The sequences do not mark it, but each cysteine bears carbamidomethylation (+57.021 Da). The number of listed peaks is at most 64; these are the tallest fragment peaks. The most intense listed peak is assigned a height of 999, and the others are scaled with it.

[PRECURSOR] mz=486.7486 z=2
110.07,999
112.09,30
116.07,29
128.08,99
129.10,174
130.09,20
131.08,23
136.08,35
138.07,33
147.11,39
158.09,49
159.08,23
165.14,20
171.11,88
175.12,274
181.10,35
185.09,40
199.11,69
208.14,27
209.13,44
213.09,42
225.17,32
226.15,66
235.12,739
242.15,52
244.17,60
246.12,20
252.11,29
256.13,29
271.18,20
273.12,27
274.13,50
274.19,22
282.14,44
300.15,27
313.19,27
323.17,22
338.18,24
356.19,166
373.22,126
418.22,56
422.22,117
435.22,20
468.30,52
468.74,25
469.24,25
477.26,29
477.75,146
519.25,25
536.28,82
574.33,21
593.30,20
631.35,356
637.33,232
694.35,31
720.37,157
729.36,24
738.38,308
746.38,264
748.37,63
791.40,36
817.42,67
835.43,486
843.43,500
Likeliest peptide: HPTTYPTR (confidence 99%)
Monoisotopic mass: 971.4825 Da
Mass error: +0.2 ppm
Intensity explained: 61%
Bonds covered: 6 of 7
Stretches of unproven order: P6-T7
Ion assignments:
110.07,imm. H
112.09,imm. R-NH3
136.08,imm. Y
158.09,y1-NH3+
171.11,internal-PT-CO
175.12,y1+
181.10,internal-PT-H2O
199.11,internal-PT
235.12,b2+
282.14,internal-PTT-H2O
300.15,internal-PTT
356.19,y3-NH3+
373.22,y3+
418.22,y7++
477.75,precursor-H2O++
519.25,y4-NH3+
536.28,y4+
637.33,y5+
720.37,y6-H2O+
738.38,y6+
817.42,y7-H2O+
835.43,y7+

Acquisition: Digestion of the proteins employed trypsin. Fragmentation was carried out by HCD, with Q Exactive as the instrument.